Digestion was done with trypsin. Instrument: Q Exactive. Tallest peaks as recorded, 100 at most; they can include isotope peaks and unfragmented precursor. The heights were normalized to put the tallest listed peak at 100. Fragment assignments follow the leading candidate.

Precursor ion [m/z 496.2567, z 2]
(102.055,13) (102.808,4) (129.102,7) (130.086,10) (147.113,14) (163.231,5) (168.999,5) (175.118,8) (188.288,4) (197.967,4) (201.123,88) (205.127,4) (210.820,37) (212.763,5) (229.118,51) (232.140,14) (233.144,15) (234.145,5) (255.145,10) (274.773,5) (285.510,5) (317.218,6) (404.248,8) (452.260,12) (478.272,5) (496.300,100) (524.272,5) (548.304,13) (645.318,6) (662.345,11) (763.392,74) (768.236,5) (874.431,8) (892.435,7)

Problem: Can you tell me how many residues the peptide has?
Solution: Its length is 10 residues.

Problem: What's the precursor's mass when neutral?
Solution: 990.499 Da. Working: subtract the proton mass 1.00728 from the m/z, then multiply by 2.

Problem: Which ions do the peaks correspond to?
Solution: {"102.06": "Imm-E", "129.10": "y1-H2O", "130.09": "y1-NH3", "147.11": "y1", "201.12": "a2", "229.12": "b2", "317.22": "y3", "404.25": "y4", "548.30": "y6", "645.32": "y7-NH3", "662.35": "y7", "763.39": "y8", "874.43": "y9-H2O", "892.44": "y9"}

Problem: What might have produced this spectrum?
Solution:
* VETNGSSGIK (confidence 99%)

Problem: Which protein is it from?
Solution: PTS system fructose-specific EIIABC component (fruA, P71012), residues 205 to 214.

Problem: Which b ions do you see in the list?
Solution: b2.

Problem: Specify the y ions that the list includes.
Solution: y1, y3, y4, y6, y7, y8 and y9.

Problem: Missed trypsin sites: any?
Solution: None were missed.